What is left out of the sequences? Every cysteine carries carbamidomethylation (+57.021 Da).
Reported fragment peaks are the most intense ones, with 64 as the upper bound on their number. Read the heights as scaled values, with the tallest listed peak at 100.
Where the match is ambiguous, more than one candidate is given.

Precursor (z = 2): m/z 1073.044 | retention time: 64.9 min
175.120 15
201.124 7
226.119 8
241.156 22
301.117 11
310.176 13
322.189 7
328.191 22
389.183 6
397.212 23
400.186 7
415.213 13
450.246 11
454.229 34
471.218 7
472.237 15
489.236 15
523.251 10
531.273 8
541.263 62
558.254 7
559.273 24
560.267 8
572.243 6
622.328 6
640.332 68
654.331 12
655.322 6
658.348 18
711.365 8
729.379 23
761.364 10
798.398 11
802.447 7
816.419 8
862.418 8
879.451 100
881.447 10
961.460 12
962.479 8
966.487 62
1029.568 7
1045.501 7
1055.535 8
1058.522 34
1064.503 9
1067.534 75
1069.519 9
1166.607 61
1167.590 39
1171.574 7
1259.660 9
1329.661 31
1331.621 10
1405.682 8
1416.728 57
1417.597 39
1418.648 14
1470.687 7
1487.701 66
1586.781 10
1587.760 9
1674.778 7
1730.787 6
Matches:
  (+27.99)-VISSGSVASYVTSPQGFQFR: probable, 90%
Mods: formylation on the N-terminus
Molecular formula: C96H145N25O31
Calculated monoisotopic mass: 2144.0538 Da
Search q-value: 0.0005
Protein: Basement membrane-specific heparan sulfate proteoglycan core protein (HSPG2, P98160)
Protein positions: 168-187
Protein's organism: Homo sapiens
Residues whose order the peaks leave open: V1-I2, P14-Q15, G16-F17
Explained peaks:
- 175.120: y_1 +R
- 322.189: y_2 +F
- 450.246: y_3 +Q
- 654.331: y_5 +GF
- 879.451: y_7 +PQ
- 966.487: y_8 +S
- 1067.534: y_9 +T
- 1166.607: y_10 +V
- 1329.661: y_11 +Y
- 1487.701: y_13 +AS
- 1586.781: y_14 +V
- 241.156: b_2 +(+27.99)-VI
- 328.191: b_3 +S
- 415.213: b_4 +S
- 472.237: b_5 +G
- 559.273: b_6 +S
- 658.348: b_7 +V
- 729.379: b_8 +A
- 816.419: b_9 +S
- 862.418: y_7-NH3
- 1470.687: y_13-NH3
- 310.176: b_3-H2O
- 397.212: b_4-H2O
- 454.229: b_5-H2O
- 541.263: b_6-H2O
- 640.332: b_7-H2O
- 711.365: b_8-H2O
- 798.398: b_9-H2O
- 961.460: b_10-H2O
- 1064.503: precursor-NH3 2+
- 201.124: int. IS
- 226.119: int. PQ

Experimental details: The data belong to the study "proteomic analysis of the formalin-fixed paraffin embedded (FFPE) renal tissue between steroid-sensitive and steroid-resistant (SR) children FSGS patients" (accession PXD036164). Sampled organism(s): Homo sapiens. Recorded for this sample: material: kidney biopsy, formalin-fixed paraffin-embedded; clinical group: focal segmental glomerulosclerosis (children). Digestion: trypsin. For these measurements the instrument was Q Exactive HF and fragmentation was done by HCD.